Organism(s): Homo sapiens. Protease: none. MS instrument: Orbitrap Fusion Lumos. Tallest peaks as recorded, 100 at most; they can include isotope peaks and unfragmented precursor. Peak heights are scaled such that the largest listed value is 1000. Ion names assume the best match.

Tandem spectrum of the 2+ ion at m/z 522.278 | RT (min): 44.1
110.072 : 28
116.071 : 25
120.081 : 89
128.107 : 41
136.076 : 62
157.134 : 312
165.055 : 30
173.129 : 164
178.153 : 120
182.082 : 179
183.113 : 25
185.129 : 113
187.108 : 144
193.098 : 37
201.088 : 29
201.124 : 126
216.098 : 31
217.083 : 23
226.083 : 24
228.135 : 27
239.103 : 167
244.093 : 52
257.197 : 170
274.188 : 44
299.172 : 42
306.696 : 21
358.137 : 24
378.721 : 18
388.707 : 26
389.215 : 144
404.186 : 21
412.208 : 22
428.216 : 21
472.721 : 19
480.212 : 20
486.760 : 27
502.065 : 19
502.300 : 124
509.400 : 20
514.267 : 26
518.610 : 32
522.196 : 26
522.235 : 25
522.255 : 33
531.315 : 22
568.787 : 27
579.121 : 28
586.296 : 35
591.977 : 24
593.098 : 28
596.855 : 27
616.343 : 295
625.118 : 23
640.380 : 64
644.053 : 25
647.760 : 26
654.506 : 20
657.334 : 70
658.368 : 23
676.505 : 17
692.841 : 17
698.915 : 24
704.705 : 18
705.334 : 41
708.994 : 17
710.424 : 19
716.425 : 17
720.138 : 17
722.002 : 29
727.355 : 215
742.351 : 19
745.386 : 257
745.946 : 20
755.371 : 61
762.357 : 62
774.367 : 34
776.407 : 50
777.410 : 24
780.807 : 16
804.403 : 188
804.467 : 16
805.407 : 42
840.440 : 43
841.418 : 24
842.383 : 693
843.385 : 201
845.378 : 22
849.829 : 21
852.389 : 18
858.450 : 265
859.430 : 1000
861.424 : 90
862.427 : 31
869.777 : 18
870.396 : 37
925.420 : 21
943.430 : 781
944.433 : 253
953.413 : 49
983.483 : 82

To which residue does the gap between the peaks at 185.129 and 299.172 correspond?
The spacing of 114.043 matches asparagine (N), whose residue mass is 114.043.

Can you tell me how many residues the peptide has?
Peptide length = 9 residues.

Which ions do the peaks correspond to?
157.134	a2+
185.129	b2+
274.188	y2+
299.172	b3+
358.137	int NEN
389.215	y3+
428.216	b4+
486.760	y8++
502.300	y4+
616.343	y5+
745.386	y6+
841.418	y7-H2O+
859.430	y7+

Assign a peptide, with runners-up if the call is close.
ALNENIDRV (99%)
Probably co-isolated: VTDNRAFGY/2 at m/z 521.75, with y1+ 182.082, b2+ 201.124, y2+ 239.103, b5+ 586.296, b6+ 657.334, y6+ 727.355, b7+ 804.403, y7+ 842.383, b8+ 861.424, y8+ 943.430